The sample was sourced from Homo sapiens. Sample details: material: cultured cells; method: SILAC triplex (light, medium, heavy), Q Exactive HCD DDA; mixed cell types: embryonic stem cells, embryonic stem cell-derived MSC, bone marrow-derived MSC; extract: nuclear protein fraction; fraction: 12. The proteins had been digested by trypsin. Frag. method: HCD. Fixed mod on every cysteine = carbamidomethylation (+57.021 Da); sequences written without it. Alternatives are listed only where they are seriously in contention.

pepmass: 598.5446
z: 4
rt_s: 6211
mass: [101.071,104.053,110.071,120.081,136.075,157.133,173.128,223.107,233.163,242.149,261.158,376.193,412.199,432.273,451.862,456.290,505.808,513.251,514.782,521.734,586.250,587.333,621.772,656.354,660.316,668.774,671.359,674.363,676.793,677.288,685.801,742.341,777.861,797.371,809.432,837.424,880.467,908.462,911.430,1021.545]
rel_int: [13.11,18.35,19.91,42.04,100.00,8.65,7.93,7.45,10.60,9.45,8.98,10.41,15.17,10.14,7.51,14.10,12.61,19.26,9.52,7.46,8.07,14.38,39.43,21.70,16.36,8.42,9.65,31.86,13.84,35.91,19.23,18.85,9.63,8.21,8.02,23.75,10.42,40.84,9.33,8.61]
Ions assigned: y3 at 376.193, y4 at 513.251, y5 at 660.316, y6 at 797.371, y8++ at 521.734, y9++ at 586.250, y10++ at 621.772, y11++ at 685.801, y12++ at 742.341, y13++ at 777.861, b4 at 456.290, b5 at 587.333, b6 at 674.363, b7 at 837.424, b8 at 908.462, b9 at 1021.545, y11-H2O++ at 676.793, y11-NH3++ at 677.288, b2-NH3++ at 120.081, b6-H2O at 656.354, a7 at 809.432, a8 at 880.467, internal-LQ at 242.149, immonium Q at 101.071, immonium M at 104.053, immonium H at 110.071, immonium Y at 136.075
Possible identities: {"RVSIMSYALQAEMNHFHSNR": "90%"}
PTMs: none | Elemental formula: C102H159N33O30S2 | Intensity explained: 82% | Order not fixed by the main ion series: R1-I4, M13-N14, S18-R20